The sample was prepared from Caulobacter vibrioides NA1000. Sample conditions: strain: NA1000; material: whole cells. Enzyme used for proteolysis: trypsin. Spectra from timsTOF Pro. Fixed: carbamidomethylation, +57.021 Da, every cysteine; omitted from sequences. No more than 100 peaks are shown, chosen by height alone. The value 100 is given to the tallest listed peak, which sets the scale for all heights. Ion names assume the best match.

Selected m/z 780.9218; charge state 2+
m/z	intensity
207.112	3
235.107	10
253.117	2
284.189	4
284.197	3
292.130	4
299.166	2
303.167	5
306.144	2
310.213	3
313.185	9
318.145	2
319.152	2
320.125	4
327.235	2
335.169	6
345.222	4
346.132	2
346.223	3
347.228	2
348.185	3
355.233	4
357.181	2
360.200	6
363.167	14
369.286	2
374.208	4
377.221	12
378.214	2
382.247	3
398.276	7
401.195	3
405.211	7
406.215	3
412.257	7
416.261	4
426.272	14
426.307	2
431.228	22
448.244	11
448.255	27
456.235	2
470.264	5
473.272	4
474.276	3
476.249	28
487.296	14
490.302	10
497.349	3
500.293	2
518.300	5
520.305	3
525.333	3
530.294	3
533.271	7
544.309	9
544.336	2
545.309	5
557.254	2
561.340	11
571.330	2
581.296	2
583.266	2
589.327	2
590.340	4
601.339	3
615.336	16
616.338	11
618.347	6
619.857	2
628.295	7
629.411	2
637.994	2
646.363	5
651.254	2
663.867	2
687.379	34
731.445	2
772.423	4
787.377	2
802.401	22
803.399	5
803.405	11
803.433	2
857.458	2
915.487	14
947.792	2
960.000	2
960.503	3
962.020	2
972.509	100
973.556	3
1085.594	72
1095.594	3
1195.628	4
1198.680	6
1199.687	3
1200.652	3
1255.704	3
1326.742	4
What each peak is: y_3 (345.222), y_4 (416.261), y_5 (487.296), y_7 (687.379), y_8 (802.401), y_9 (915.487), y_10 (972.509), y_11 (1085.594), y_12 (1198.680), y_13 (1255.704), y_14 (1326.742), y_14 2+ (663.867), b_2 (235.107), b_3 (306.144), b_4 (363.167), b_5 (476.249), b_6 (589.327), b_7 (646.363), y_5-NH3 (470.264), b_6-H2O (571.330), a_2 (207.112), a_4 (335.169), a_5 (448.255), a_6 (561.340), internal GLL (284.197), internal YAG (292.130), internal AAVA (313.185), internal AGLL (355.233), internal YAGL (405.211), internal YAGL M+1 (406.215), y_8 M+1 (803.399), y_8 M+1 (803.405), y_12 M+1 (1199.687)
Candidate: AYAGLLGLDAEAAVAR
Posterior probability: 99%
PTMs: none
Monoisotopic mass: 1559.8308 Da
Error: -1.1 ppm
Explained intensity: 61%
Bond coverage: 11 of 15
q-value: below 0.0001
Measured neutral mass: 1559.829 Da
Stretches of unproven order: A1-Y2, A10-E11, V14-R16